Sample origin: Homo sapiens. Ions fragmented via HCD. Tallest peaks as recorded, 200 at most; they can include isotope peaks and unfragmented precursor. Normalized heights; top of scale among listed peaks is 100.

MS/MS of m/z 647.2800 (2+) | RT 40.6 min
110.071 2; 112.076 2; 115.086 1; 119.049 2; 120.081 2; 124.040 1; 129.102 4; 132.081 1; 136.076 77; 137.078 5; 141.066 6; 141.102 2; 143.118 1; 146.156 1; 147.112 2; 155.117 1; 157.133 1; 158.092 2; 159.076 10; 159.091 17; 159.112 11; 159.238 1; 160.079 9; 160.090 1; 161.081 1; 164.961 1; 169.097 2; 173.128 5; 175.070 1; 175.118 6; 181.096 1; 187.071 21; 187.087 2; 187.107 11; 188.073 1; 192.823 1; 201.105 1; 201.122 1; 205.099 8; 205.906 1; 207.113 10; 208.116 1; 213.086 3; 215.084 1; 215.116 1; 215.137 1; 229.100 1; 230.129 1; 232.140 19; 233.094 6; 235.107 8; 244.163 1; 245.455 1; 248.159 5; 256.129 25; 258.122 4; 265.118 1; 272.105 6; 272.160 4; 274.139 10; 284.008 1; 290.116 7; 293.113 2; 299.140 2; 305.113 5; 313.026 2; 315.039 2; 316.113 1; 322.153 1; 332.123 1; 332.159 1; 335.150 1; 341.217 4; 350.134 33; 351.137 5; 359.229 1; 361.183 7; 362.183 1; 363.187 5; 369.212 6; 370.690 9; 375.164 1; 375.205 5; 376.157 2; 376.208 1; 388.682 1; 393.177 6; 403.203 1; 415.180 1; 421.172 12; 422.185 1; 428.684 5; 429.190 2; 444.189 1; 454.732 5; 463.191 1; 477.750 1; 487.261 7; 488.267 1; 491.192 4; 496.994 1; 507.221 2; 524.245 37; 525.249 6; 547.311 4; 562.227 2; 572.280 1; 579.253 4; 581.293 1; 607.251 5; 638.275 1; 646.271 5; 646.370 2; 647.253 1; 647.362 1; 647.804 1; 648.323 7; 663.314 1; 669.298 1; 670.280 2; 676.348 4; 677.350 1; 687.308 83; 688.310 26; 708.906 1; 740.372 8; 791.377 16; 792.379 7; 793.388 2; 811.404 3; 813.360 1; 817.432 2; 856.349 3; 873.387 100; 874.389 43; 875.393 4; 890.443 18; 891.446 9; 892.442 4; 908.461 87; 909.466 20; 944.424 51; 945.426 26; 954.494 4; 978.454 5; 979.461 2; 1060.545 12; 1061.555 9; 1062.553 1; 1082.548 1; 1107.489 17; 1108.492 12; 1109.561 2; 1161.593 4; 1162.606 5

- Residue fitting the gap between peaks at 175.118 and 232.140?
  The peaks are 57.022 apart, matching glycine (G) with residue mass 57.021.

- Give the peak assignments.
  873.39 -> y6; 687.31 -> y5; 136.08 -> imm Y; 944.42 -> y7; 874.39 -> y6 isotope; 524.25 -> y4; 350.13 -> b3; 688.31 -> y5 isotope; 945.43 -> y7 isotope; 187.07 -> b2; 232.14 -> y2; 159.09 -> imm W; 1107.49 -> y8; 421.17 -> b4; 1108.49 -> y8 isotope; 207.11 -> YA-CO internal; 159.08 -> a2; 235.11 -> YA internal; 361.18 -> y3; 175.12 -> y1; 393.18 -> a4; 525.25 -> y4 isotope; 428.68 -> y6-NH3(2+); 351.14 -> b3 isotope; 137.08 -> imm Y isotope; 607.25 -> b5; 258.12 -> AW internal; 875.39 -> y6 2nd isotope; 579.25 -> a5; 293.11 -> EY internal; 670.28 -> y5-NH3; 507.22 -> y4-NH3; 158.09 -> y1-NH3; 332.12 -> b3-H2O; 230.13 -> AW-CO internal; 638.28 -> parent-H2O(2+); 669.30 -> y5-H2O; 265.12 -> EY-CO internal; 362.18 -> y3 isotope; 335.15 -> y5-H2O(2+); 215.12 -> y2-NH3; 188.07 -> b2 isotope; 208.12 -> YA-CO internal isotope

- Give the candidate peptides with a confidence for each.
    GEYAWYYEGR: 99%

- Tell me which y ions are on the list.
  y1, y2, y3, y4, y5, y6, y7 and y8.

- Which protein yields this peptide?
  E3 ubiquitin-protein ligase RNF146 (RNF146, Q9NTX7), residues 102 to 111.

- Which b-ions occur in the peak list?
  b2, b3, b4 and b5.

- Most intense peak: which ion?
  The peak at m/z 873.387 is the ion y6, which here means the last 6 residues (WYYEGR), charge 1+.